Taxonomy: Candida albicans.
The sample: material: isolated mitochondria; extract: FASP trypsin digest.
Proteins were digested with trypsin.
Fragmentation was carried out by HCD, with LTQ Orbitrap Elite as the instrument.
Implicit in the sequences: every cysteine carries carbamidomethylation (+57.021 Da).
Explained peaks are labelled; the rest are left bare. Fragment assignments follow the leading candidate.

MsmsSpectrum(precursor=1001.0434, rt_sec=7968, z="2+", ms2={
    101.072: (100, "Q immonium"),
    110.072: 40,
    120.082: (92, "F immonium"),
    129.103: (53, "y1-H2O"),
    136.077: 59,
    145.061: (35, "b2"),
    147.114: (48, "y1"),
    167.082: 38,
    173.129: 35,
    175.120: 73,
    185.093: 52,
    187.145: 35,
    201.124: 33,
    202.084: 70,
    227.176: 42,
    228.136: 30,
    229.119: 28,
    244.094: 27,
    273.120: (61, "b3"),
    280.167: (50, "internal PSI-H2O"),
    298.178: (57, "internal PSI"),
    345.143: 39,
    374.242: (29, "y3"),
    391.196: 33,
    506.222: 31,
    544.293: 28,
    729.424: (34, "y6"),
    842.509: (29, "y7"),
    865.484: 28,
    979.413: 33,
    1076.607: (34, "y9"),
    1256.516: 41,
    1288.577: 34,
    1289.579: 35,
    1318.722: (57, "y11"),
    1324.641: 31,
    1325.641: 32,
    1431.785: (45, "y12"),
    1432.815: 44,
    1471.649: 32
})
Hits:
1) SGQPSIINQSFLNQLNLK | very strong, 99%
Modified residues: none
Error: +1.6 ppm
Intensity explained: 42%
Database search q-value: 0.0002
Neutral mass: 2000.072 Da